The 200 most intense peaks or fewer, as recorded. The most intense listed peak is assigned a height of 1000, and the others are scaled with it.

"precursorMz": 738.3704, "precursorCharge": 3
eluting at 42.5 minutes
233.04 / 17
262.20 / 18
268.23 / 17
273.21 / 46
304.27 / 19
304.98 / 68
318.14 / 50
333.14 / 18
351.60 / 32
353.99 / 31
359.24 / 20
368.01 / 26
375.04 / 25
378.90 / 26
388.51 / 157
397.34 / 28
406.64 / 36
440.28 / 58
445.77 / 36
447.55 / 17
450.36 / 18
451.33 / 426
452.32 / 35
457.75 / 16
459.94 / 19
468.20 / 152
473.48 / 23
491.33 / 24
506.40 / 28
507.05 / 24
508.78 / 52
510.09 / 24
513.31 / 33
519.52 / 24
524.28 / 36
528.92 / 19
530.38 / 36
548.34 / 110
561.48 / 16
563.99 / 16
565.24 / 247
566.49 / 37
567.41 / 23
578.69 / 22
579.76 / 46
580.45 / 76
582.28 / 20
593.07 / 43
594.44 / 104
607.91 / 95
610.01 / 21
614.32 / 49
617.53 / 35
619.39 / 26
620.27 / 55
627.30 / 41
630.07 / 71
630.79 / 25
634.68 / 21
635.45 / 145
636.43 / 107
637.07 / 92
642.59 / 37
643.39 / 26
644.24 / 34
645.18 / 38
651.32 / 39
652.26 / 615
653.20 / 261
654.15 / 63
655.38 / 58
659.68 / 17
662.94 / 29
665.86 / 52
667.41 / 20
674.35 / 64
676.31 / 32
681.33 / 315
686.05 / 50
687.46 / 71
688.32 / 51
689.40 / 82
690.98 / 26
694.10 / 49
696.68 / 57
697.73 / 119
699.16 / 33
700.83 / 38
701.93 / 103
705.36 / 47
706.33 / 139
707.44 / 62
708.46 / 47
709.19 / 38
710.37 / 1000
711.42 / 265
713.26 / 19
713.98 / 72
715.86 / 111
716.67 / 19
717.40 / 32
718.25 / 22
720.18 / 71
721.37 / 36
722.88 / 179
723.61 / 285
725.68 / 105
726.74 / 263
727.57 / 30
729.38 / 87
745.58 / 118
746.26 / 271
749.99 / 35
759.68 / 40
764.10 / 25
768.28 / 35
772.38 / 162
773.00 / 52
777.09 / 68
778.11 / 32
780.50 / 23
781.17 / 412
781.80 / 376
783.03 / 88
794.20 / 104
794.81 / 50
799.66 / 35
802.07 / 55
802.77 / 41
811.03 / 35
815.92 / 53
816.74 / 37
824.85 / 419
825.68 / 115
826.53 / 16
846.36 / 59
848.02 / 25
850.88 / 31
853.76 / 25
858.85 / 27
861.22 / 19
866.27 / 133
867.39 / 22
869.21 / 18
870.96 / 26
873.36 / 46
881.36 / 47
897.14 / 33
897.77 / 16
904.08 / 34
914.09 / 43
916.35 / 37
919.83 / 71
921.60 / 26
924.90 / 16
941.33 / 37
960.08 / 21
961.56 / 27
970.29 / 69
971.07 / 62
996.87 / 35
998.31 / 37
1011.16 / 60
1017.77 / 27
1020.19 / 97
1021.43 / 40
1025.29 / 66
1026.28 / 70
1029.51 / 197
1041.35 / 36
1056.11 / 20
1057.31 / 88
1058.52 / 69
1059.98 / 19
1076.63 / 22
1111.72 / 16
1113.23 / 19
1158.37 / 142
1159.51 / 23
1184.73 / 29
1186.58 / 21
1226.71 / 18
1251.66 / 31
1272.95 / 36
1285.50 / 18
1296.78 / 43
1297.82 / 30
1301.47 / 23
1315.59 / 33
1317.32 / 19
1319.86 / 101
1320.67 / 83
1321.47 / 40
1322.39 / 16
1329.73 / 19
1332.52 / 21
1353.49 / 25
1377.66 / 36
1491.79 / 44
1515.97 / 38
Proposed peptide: (+304.21)-SDSSGQYENFAASNK(+304.21)
Estimated confidence: almost certain
Elemental formula: C82[13C]14H147N21[15N]4O34
Error: +0.0 ppm
Explained intensity: 41%
Source protein: Apolipoprotein B-100 (Apob, E9Q414)
Position in protein: 1572-1586
Taxon: Mus musculus
Neutral mass: 2212.089 Da
Ions assigned:
710.37: b10 2+
652.26: y3
451.33: y1
824.85: b13 2+
781.17: b12 2+
681.33: b4
723.61: y4
746.26: b11 2+
653.20: y3 M+1
565.24: y2
1029.51: b7
772.38: b12-H2O 2+
635.45: y3-NH3
1158.37: b8
706.33: y4-NH3
866.27: b6
548.34: y2-NH3
794.20: y5
594.44: b3
637.07: b9 2+
729.38: y10-H2O 2+
707.44: y4-NH3 M+1
452.32: y1 M+1
1159.51: b8 M+1
867.39: b6 M+1

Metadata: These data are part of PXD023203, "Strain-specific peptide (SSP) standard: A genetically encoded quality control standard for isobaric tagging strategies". organism=Mus musculus. The sample: material: liver; mixed channels: liver from 8 mouse strains (129S1/SvImJ, A/J, C57BL/6J, CAST/EiJ, NOD/ShiLtJ, NZO/HlLtJ, PWK/PhJ, WSB/EiJ). Digested with trypsin. Acquired on Orbitrap Eclipse with CID. Low-resolution MS/MS; allow 0.5 m/z on fragment masses.